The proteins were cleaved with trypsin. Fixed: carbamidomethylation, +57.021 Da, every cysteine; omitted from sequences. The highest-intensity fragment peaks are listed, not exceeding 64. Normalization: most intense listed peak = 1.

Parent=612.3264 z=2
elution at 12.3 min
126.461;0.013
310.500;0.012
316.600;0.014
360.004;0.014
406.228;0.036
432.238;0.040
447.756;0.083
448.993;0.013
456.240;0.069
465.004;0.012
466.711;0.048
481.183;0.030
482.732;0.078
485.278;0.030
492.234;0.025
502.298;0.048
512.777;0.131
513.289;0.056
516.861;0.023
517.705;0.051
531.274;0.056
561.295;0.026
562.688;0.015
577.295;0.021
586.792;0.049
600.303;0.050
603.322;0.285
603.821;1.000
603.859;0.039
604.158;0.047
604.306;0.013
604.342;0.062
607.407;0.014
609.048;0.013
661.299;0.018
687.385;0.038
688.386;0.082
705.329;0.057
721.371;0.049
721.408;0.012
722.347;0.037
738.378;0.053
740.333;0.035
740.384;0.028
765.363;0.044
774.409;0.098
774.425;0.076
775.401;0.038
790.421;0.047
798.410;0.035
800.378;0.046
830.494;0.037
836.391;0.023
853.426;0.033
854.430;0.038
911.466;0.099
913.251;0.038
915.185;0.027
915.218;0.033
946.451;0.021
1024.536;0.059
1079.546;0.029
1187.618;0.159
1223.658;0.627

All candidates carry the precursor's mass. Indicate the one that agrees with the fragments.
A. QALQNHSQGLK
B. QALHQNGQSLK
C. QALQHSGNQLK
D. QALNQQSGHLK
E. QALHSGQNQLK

The peptide is QALHSGQNQLK (E). The number of matched b and y ions is 5 for A, 6 for B, 8 for C, 5 for D and 10 for E.

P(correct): 99%
Labelled peaks:
m/z 432.238: b4-H2O+
m/z 456.240: y8++
m/z 482.732: b9++
m/z 485.278: y4-NH3+
m/z 502.298: y4+
m/z 512.777: y9++
m/z 603.322: precursor-H2O++
m/z 603.821: precursor-NH3++
m/z 687.385: y6+
m/z 705.329: b7-NH3+
m/z 722.347: b7+
m/z 774.409: y7+
m/z 836.391: b8+
m/z 911.466: y8+
m/z 946.451: b9-H2O+
m/z 1024.536: y9+